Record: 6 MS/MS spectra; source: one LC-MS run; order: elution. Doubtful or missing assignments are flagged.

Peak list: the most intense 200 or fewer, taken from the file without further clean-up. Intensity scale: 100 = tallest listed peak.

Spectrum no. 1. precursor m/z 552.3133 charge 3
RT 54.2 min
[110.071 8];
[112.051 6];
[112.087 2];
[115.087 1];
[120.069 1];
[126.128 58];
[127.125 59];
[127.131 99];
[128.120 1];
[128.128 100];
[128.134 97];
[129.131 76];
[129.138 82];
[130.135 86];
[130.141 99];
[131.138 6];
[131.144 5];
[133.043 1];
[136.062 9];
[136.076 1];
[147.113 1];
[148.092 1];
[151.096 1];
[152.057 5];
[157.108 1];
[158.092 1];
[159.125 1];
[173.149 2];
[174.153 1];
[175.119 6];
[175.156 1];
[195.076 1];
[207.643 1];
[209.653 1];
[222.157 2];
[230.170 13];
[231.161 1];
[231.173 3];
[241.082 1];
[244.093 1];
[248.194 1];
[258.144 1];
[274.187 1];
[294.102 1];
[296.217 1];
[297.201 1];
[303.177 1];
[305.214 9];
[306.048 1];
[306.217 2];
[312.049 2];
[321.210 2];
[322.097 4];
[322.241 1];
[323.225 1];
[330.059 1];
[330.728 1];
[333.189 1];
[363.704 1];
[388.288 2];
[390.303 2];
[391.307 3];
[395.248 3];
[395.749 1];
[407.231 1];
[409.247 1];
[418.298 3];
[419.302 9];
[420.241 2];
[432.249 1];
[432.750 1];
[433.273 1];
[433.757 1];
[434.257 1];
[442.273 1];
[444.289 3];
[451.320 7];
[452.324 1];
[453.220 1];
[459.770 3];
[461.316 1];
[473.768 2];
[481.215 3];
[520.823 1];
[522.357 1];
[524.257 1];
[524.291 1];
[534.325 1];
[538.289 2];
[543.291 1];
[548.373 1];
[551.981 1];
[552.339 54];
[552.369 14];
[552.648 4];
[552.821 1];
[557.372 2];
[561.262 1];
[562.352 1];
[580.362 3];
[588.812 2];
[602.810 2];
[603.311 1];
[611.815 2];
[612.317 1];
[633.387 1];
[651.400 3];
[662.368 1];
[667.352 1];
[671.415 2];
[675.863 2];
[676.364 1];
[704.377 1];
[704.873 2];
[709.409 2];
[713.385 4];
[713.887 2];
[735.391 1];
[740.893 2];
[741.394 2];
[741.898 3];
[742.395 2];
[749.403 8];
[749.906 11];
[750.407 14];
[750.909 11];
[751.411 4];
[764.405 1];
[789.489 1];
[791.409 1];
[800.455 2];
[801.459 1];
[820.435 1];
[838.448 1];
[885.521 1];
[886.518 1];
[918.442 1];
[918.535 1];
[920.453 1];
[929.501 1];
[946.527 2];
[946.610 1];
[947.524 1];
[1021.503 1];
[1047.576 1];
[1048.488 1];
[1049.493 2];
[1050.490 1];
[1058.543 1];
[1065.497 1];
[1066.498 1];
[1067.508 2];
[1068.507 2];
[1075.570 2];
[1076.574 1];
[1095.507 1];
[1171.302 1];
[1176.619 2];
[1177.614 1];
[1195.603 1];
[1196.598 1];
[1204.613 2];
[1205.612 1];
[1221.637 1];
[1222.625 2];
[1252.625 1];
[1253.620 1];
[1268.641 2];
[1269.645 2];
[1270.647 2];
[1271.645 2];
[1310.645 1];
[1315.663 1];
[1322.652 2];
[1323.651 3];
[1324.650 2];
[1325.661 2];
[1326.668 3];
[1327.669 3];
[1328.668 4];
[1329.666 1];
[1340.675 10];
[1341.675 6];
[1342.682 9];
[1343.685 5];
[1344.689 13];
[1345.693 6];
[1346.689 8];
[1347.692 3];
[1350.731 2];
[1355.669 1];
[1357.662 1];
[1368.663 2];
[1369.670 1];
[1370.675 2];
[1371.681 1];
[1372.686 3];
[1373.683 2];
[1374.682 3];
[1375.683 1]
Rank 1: [TMTpro]-RINEEEEK[TMTpro]
Conf.: fairly confident
Other possibilities: none found
Molecular formula: C58[13C]14H121N15[15N]4O24 | Precursor mass error: -0.1 ppm | Order not fixed by the main ion series: I2-E4
Marked peaks:
451.32: y(1)
580.36: y(2)
709.41: y(3)
838.45: y(4)
461.32: b(1)
231.16: b(1)(2+)
409.25: b(4)(2+)
946.53: b(5)
473.77: b(5)(2+)
1075.57: b(6)
538.29: b(6)(2+)
1204.61: b(7)
602.81: b(7)(2+)
562.35: y(2)-H2O
820.44: y(4)-H2O
588.81: y(7)-H2O(2+)
557.37: b(2)-NH3
671.42: b(3)-NH3
800.46: b(4)-NH3
929.50: b(5)-NH3
1058.54: b(6)-NH3
918.54: a(5)
1047.58: a(6)
1176.62: a(7)
112.09: immonium R-NH3
305.21: whole tag
126.13: tag reporter
127.13: tag reporter
127.13: tag reporter
128.13: tag reporter
128.13: tag reporter
129.13: tag reporter
129.14: tag reporter
130.14: tag reporter
130.14: tag reporter
131.14: tag reporter
131.14: tag reporter
306.22: whole tag 13C
452.32: y(1) 13C
603.31: b(7)(2+) 13C
801.46: b(4)-NH3 13C
947.52: b(5) 13C
1076.57: b(6) 13C
1177.61: a(7) 13C
1205.61: b(7) 13C

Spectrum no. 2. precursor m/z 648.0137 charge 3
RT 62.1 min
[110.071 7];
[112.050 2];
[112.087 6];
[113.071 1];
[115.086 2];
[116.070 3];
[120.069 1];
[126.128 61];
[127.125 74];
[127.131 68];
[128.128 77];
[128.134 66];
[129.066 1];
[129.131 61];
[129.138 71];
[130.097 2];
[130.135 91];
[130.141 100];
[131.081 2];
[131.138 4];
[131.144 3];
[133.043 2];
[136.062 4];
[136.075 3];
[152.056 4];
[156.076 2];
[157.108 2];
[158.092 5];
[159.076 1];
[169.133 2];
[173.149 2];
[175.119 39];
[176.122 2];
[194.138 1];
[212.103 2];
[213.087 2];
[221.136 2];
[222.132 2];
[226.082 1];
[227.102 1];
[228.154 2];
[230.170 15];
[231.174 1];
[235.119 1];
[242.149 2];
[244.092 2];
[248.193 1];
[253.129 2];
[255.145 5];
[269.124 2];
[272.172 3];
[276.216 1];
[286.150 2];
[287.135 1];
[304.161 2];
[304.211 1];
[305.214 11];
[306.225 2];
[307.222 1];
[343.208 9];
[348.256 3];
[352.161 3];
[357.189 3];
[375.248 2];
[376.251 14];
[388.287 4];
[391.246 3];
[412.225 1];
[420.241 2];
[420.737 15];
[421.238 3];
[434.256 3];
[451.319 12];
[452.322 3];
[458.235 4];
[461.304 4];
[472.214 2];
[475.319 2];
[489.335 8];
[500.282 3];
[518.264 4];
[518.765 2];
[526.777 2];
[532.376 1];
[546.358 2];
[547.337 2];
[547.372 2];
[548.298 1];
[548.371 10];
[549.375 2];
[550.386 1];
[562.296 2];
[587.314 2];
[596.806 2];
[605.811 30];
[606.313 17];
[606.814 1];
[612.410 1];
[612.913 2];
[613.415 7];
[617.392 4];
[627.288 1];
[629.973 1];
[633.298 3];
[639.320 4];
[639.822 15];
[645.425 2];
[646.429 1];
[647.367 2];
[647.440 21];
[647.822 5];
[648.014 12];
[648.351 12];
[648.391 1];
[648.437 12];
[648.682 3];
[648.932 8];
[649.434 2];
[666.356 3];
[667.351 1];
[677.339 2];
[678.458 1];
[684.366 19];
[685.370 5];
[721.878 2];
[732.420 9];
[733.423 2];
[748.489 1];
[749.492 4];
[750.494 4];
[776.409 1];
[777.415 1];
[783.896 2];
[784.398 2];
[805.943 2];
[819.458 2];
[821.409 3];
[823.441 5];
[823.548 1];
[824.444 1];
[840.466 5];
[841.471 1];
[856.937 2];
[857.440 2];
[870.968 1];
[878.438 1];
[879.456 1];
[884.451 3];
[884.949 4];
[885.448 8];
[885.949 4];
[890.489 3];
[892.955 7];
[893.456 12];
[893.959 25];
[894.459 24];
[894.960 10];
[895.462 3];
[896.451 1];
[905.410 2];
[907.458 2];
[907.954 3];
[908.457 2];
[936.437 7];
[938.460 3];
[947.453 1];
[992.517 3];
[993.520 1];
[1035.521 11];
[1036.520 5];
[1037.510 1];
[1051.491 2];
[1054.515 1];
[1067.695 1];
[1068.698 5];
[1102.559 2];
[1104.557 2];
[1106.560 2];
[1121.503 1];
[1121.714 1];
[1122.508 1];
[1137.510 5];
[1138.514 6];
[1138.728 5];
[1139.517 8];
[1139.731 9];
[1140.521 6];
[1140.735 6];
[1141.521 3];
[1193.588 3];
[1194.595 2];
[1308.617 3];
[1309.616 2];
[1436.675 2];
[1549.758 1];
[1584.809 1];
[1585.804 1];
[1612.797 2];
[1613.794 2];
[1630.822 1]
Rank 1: [TMTpro]-ALQDSAPDRPSPVER
Conf.: confident
Other possibilities: none found
Molecular formula: C76[13C]7H137N23[15N]2O28 | Precursor mass error: -2.5 ppm | Order not fixed by the main ion series: P7-D8, P12-V13
Marked peaks:
175.12: y(1)
304.16: y(2)
500.28: y(4)
587.31: y(5)
684.37: y(6)
840.47: y(7)
420.74: y(7)(2+)
526.78: y(9)(2+)
562.30: y(10)(2+)
605.81: y(11)(2+)
783.90: y(14)(2+)
376.25: b(1)
489.34: b(2)
617.39: b(3)
732.42: b(4)
819.46: b(5)
890.49: b(6)
1102.56: b(8)
721.88: b(11)(2+)
157.11: y(1)-H2O
158.09: y(1)-NH3
286.15: y(2)-H2O
287.14: y(2)-NH3
666.36: y(6)-H2O
823.44: y(7)-NH3
412.23: y(7)-NH3(2+)
938.46: y(8)-NH3
1035.52: y(9)-NH3
518.26: y(9)-NH3(2+)
1106.56: y(10)-NH3
1193.59: y(11)-NH3
596.81: y(11)-H2O(2+)
1308.62: y(12)-NH3
1436.68: y(13)-NH3
1549.76: y(14)-NH3
348.26: a(1)
648.01: parent(3+)
112.09: immonium R-NH3
305.21: whole tag
126.13: tag reporter
127.13: tag reporter
127.13: tag reporter
128.13: tag reporter
128.13: tag reporter
129.13: tag reporter
129.14: tag reporter
130.14: tag reporter
130.14: tag reporter
131.14: tag reporter
131.14: tag reporter
176.12: y(1) 13C
421.24: y(7)(2+) 13C
518.77: y(9)-NH3(2+) 13C
606.31: y(11)(2+) 13C
606.81: y(11)(2+) 13C2
648.35: parent(3+) 13C
648.68: parent(3+) 13C2
685.37: y(6) 13C
733.42: b(4) 13C
784.40: y(14)(2+) 13C
824.44: y(7)-NH3 13C
841.47: y(7) 13C
1036.52: y(9)-NH3 13C
1194.60: y(11)-NH3 13C
1309.62: y(12)-NH3 13C

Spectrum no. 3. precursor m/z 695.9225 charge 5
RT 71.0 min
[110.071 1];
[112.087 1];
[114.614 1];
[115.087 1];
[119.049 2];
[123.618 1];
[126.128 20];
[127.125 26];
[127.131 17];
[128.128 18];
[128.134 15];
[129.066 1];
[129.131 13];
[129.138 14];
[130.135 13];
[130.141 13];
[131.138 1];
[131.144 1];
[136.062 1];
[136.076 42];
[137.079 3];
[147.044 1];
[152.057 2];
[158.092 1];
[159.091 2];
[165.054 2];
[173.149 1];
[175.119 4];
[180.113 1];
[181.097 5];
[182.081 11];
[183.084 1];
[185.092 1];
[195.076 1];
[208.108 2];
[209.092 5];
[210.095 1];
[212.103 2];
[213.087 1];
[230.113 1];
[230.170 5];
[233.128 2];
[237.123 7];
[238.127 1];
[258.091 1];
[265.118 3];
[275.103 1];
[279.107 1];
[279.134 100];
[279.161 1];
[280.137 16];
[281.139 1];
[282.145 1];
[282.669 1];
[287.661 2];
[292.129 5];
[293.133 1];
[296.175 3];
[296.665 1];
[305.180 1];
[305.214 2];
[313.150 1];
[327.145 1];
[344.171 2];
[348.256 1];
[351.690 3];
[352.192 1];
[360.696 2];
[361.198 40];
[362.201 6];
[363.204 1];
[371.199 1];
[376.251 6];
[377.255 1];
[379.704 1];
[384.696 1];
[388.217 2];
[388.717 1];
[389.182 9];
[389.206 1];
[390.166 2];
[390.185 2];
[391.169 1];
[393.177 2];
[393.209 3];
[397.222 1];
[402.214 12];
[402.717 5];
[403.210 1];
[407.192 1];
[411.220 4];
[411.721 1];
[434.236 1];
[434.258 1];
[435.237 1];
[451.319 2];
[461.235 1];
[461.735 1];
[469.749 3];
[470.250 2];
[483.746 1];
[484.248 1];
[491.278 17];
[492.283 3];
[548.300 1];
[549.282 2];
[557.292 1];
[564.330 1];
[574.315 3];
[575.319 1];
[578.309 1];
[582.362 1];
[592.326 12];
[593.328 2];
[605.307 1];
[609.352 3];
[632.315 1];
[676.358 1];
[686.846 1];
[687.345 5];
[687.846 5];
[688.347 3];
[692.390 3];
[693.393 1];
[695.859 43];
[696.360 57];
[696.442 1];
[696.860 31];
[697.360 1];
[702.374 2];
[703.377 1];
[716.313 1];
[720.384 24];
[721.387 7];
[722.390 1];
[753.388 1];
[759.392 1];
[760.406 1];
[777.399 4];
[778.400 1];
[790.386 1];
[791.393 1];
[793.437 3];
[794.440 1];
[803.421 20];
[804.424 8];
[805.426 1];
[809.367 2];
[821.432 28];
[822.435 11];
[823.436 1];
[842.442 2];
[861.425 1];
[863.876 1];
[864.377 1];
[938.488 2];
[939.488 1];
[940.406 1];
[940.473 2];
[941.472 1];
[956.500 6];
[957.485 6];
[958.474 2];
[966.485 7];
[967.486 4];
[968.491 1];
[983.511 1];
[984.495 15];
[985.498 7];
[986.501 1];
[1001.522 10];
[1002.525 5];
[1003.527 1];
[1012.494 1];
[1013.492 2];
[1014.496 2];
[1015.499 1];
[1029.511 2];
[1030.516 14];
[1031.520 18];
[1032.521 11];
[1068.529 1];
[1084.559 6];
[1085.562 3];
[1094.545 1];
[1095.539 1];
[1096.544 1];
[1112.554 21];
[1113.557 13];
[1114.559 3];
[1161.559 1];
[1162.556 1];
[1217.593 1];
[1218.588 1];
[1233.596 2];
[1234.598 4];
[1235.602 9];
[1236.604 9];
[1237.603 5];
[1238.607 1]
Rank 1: [TMTpro]-EGSPDALQNPC[Carbamidomethyl]YIGTHGC[Carbamidomethyl]DTNAAC[Carbamidomethyl]RPGPR
Conf.: tentative
Other possibilities: none found
Marked peaks:
175.12: y(1)
716.31: y(13)(2+)
863.88: y(16)(2+)
434.26: b(1)
491.28: b(2)
578.31: b(3)
790.39: b(5)
861.43: b(6)
158.09: y(1)-NH3
956.50: b(7)-H2O
1084.56: b(8)-H2O
110.07: immonium H
112.09: immonium R-NH3
136.08: immonium Y
305.21: whole tag
126.13: tag reporter
127.13: tag reporter
127.13: tag reporter
128.13: tag reporter
128.13: tag reporter
129.13: tag reporter
129.14: tag reporter
130.14: tag reporter
130.14: tag reporter
131.14: tag reporter
131.14: tag reporter
137.08: immonium Y 13C
492.28: b(2) 13C
791.39: b(5) 13C
864.38: y(16)(2+) 13C
1085.56: b(8)-H2O 13C

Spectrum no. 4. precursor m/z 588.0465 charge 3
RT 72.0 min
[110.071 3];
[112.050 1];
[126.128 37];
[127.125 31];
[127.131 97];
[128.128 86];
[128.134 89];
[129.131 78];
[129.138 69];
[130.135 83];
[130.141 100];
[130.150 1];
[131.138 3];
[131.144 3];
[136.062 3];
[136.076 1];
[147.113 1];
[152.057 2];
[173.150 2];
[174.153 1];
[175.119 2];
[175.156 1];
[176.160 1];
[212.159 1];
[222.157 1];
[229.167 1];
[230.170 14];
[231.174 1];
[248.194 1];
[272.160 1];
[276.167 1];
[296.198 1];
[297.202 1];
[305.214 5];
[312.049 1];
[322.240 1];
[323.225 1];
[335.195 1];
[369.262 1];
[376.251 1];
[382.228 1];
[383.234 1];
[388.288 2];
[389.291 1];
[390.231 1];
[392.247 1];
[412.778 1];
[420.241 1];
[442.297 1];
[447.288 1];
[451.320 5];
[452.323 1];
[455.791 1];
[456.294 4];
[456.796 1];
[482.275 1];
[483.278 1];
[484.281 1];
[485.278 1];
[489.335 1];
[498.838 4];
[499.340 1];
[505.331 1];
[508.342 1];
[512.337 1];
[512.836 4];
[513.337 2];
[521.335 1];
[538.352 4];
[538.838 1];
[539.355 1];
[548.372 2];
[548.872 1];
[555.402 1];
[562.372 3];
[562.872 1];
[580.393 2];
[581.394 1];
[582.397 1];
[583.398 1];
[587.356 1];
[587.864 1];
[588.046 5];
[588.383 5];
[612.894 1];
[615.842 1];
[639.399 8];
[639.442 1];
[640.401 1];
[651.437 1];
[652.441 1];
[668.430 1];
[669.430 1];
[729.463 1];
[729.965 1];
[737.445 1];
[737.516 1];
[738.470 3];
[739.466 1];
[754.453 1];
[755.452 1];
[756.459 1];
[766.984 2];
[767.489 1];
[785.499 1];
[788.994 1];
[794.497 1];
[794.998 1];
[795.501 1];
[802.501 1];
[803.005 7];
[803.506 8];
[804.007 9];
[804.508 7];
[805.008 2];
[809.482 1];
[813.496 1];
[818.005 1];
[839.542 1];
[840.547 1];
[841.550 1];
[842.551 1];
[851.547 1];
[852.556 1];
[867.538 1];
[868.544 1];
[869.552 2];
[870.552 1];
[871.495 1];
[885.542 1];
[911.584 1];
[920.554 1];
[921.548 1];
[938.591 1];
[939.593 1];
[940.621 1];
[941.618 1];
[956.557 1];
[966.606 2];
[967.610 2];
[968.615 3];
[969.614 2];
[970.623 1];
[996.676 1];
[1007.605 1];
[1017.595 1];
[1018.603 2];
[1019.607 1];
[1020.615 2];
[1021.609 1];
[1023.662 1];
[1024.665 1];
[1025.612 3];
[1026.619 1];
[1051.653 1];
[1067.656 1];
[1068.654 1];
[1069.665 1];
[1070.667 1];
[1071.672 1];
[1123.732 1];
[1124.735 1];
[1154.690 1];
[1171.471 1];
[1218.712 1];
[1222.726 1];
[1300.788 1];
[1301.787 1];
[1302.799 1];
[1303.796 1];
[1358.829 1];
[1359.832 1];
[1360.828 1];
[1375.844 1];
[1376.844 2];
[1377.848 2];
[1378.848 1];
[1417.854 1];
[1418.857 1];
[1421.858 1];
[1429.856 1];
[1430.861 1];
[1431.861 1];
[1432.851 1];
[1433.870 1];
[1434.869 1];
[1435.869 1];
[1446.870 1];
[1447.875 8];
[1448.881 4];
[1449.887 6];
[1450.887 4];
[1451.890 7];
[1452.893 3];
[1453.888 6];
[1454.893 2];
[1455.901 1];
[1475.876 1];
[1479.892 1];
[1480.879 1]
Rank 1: [TMTpro]-K[TMTpro]SSLVTSK[TMTpro]
Conf.: confident
Other possibilities: none found
Molecular formula: C60[13C]21H143N13[15N]6O22 | Precursor mass error: -0.3 ppm | Order not fixed by the main ion series: none
Marked peaks:
451.32: y(1)
538.35: y(2)
639.40: y(3)
738.47: y(4)
851.55: y(5)
938.59: y(6)
1025.61: y(7)
737.52: b(1)
369.26: b(1)(2+)
412.78: b(2)(2+)
911.58: b(3)
456.29: b(3)(2+)
1024.67: b(4)
512.84: b(4)(2+)
1123.73: b(5)
562.37: b(5)(2+)
612.89: b(6)(2+)
1007.61: y(7)-H2O
447.29: b(3)-H2O(2+)
996.68: a(4)
588.05: parent(3+)
305.21: whole tag
126.13: tag reporter
127.13: tag reporter
127.13: tag reporter
128.13: tag reporter
128.13: tag reporter
129.13: tag reporter
129.14: tag reporter
130.14: tag reporter
130.14: tag reporter
131.14: tag reporter
131.14: tag reporter
452.32: y(1) 13C
456.80: b(3)(2+) 13C
513.34: b(4)(2+) 13C
539.36: y(2) 13C
562.87: b(5)(2+) 13C
588.38: parent(3+) 13C
640.40: y(3) 13C
739.47: y(4) 13C
852.56: y(5) 13C
939.59: y(6) 13C
1026.62: y(7) 13C
1124.74: b(5) 13C

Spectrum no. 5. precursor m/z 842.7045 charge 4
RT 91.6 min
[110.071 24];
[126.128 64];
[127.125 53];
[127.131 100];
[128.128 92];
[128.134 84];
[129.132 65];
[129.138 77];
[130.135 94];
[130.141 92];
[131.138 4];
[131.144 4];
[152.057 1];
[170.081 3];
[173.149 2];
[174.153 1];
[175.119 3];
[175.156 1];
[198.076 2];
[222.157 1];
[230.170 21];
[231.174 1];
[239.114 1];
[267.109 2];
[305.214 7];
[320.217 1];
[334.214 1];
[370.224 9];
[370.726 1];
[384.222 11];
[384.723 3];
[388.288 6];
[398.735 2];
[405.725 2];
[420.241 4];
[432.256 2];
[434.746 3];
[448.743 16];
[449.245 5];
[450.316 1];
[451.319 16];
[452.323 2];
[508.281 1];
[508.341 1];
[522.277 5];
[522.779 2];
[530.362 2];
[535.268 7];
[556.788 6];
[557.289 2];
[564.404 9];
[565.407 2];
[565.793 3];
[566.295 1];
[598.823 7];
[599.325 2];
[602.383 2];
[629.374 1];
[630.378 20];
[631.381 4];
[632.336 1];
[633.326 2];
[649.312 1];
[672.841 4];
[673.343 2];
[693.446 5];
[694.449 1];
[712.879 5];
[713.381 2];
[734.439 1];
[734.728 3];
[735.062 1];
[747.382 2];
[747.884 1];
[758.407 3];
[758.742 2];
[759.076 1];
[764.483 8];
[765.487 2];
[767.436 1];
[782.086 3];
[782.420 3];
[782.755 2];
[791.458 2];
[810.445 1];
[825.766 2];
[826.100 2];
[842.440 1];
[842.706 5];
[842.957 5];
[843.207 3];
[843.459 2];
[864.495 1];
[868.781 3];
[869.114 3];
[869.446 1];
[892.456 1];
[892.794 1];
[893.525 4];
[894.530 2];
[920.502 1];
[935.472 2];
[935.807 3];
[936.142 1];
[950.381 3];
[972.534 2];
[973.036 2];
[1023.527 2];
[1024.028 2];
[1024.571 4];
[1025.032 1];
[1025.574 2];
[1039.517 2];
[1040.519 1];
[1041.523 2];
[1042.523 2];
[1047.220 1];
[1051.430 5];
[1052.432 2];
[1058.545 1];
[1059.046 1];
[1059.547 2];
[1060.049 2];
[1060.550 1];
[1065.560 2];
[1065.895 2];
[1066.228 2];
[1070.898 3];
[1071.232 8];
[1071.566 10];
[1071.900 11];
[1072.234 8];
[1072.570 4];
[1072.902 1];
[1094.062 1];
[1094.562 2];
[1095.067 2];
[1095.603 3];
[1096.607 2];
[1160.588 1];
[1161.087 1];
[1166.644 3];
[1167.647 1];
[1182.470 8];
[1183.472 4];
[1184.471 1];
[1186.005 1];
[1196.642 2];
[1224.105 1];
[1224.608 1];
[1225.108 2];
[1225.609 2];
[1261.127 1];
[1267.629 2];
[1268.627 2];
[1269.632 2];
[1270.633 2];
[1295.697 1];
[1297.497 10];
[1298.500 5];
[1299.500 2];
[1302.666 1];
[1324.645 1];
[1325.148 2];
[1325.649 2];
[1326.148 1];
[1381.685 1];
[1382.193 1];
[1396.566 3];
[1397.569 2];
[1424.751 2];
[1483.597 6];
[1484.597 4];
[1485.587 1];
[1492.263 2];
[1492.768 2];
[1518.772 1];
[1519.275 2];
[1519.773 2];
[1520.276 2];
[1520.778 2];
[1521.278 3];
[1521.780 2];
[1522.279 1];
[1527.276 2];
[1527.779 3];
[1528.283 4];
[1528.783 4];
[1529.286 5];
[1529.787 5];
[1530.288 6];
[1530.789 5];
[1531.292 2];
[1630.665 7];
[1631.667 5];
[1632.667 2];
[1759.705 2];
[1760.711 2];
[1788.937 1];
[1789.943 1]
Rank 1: [TMTpro]-DDNK[TMTpro]DIDSEK[TMTpro]EAAMEAEIK[TMTpro]
Conf.: confident
Other possibilities: none found
Molecular formula: C119[13C]28H243N27[15N]8O50S | Precursor mass error: -2.4 ppm | Order not fixed by the main ion series: K4-D5, I6-D7, S8-E9, K10-E11
Marked peaks:
451.32: y(1)
564.40: y(2)
693.45: y(3)
764.48: y(4)
893.53: y(5)
1024.57: y(6)
1095.60: y(7)
1166.64: y(8)
864.50: y(10)(2+)
972.53: y(12)(2+)
420.24: b(1)
535.27: b(2)
649.31: b(3)
1196.64: b(5)
598.82: b(5)(2+)
1424.75: b(7)
712.88: b(7)(2+)
734.73: b(11)(3+)
758.41: b(12)(3+)
782.09: b(13)(3+)
825.77: b(14)(3+)
1302.67: b(15)(2+)
868.78: b(15)(3+)
892.46: b(16)(3+)
935.47: b(17)(3+)
920.50: y(11)-NH3(2+)
842.71: parent(4+)
305.21: whole tag
126.13: tag reporter
127.13: tag reporter
127.13: tag reporter
128.13: tag reporter
128.13: tag reporter
129.13: tag reporter
129.14: tag reporter
130.14: tag reporter
130.14: tag reporter
131.14: tag reporter
131.14: tag reporter
452.32: y(1) 13C
565.41: y(2) 13C
599.33: b(5)(2+) 13C
694.45: y(3) 13C
713.38: b(7)(2+) 13C
735.06: b(11)(3+) 13C
758.74: b(12)(3+) 13C
759.08: b(12)(3+) 13C2
765.49: y(4) 13C
782.42: b(13)(3+) 13C
782.76: b(13)(3+) 13C2
826.10: b(14)(3+) 13C
842.96: parent(4+) 13C
843.21: parent(4+) 13C2
843.46: parent(4+) 13C3
869.11: b(15)(3+) 13C
869.45: b(15)(3+) 13C2
892.79: b(16)(3+) 13C
894.53: y(5) 13C
935.81: b(17)(3+) 13C
936.14: b(17)(3+) 13C2
973.04: y(12)(2+) 13C
1025.57: y(6) 13C
1096.61: y(7) 13C
1167.65: y(8) 13C
Apparently also in the isolation window: [TMTpro]-GPHVDVSGPDIDIEGPEGK[TMTpro], 3+, precursor 842.78. Ions: y(2) 508.34, y(4) 734.44, y(5) 791.46, b(5) 810.45, y(12) 1530.79

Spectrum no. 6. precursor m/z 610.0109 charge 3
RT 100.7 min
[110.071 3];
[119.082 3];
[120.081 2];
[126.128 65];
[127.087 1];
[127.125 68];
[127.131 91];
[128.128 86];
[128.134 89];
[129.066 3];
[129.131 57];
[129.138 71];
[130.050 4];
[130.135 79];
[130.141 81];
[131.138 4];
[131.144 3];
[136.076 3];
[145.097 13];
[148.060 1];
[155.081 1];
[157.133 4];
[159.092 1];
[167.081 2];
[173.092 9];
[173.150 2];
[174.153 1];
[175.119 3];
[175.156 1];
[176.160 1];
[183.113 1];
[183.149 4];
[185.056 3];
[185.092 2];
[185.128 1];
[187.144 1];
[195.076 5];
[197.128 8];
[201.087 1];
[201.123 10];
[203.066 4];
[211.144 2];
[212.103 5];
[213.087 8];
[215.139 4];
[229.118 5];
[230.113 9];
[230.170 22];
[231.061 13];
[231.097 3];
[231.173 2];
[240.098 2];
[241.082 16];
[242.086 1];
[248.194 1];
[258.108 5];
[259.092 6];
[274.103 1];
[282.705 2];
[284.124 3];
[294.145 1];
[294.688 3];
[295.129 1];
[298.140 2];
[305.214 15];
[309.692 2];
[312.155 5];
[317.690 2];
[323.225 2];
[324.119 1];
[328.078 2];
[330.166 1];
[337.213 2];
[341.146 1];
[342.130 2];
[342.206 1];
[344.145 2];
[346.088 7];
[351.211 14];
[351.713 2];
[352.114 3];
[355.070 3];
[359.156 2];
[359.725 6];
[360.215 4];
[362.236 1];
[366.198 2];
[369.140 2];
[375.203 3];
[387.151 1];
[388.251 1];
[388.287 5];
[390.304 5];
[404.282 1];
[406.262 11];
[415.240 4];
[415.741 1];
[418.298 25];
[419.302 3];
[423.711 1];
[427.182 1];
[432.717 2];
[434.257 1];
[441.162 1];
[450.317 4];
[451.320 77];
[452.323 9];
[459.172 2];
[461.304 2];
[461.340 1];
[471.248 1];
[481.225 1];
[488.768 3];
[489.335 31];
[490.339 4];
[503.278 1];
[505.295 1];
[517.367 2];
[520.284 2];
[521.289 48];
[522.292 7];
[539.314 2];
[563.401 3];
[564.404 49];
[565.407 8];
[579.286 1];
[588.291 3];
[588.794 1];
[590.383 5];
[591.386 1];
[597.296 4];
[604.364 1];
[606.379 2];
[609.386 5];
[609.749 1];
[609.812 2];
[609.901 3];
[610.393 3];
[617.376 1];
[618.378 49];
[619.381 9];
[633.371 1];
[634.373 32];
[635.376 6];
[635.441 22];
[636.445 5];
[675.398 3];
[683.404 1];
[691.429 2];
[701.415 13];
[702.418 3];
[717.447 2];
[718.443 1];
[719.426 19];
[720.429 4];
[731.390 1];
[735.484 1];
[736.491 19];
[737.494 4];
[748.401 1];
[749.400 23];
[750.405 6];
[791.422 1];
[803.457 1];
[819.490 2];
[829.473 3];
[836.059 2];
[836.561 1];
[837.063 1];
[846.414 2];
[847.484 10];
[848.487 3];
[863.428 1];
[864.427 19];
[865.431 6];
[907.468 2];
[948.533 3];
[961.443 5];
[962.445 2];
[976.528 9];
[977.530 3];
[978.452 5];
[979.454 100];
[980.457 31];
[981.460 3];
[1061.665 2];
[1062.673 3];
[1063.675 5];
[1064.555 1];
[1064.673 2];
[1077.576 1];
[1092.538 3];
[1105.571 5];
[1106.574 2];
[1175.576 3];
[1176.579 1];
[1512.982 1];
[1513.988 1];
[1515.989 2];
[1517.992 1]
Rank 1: [TMTpro]-TDLDDDITALK[TMTpro]
Conf.: confident
Other possibilities: none found
Molecular formula: C67[13C]14H136N14[15N]4O28 | Precursor mass error: -0.8 ppm | Order not fixed by the main ion series: none
Marked peaks:
451.32: y(1)
564.40: y(2)
282.71: y(2)(2+)
635.44: y(3)
736.49: y(4)
406.26: b(1)
521.29: b(2)
634.37: b(3)
749.40: b(4)
864.43: b(5)
979.45: b(6)
1092.54: b(7)
503.28: b(2)-H2O
731.39: b(4)-H2O
846.41: b(5)-H2O
961.44: b(6)-H2O
1175.58: b(8)-H2O
606.38: a(3)
145.10: internal TA-CO
155.08: internal TA-H2O
157.13: internal AL-CO
173.09: internal TA
185.13: internal AL
187.14: internal IT-CO
197.13: internal IT-H2O
201.12: internal DL-CO
203.07: internal DD-CO
215.14: internal IT
229.12: internal DL
231.06: internal DD
312.16: internal DIT-H2O
330.17: internal DIT
344.15: internal DLD
346.09: internal DDD
459.17: internal DLDD
305.21: whole tag
126.13: tag reporter
127.13: tag reporter
127.13: tag reporter
128.13: tag reporter
128.13: tag reporter
129.13: tag reporter
129.14: tag reporter
130.14: tag reporter
130.14: tag reporter
131.14: tag reporter
131.14: tag reporter
452.32: y(1) 13C
522.29: b(2) 13C
565.41: y(2) 13C
635.38: b(3) 13C
636.45: y(3) 13C
737.49: y(4) 13C
750.41: b(4) 13C
865.43: b(5) 13C
962.45: b(6)-H2O 13C
980.46: b(6) 13C
981.46: b(6) 13C2
1176.58: b(8)-H2O 13C

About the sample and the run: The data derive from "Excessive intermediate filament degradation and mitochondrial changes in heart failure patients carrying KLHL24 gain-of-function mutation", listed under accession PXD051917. Sample: Homo sapiens. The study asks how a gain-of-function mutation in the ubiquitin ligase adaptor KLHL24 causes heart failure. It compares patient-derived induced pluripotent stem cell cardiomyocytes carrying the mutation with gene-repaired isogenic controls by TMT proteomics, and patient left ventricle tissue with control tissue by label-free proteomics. Peptides were generated by digestion with trypsin. Run on Orbitrap Exploris 480, fragmented with HCD.